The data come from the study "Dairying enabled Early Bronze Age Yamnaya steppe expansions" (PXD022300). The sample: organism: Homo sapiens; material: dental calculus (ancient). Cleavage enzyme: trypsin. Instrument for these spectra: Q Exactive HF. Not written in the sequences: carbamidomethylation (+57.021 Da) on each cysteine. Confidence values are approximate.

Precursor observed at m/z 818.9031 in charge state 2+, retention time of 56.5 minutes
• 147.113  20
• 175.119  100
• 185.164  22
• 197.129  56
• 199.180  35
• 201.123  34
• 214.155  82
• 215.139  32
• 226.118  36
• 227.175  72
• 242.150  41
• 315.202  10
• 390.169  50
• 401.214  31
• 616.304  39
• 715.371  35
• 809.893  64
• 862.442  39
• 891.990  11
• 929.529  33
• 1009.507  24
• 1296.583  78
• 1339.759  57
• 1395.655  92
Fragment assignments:
175.119: y1+
1395.655: y12+
214.155: a2+
1296.583: y11+
809.893: p-H2O++
242.150: b2+
862.442: y7+
616.304: y5+
715.371: y6+
201.123: internal VT
401.214: y3+
1009.507: y8+
Proposed sequence: QIVGDDFFVTNPER (prob. 0.50) or QLVGDDFFVTNPER (prob. 0.50)
I/L variants: identical fragment masses.
Observed mass: 1635.792 Da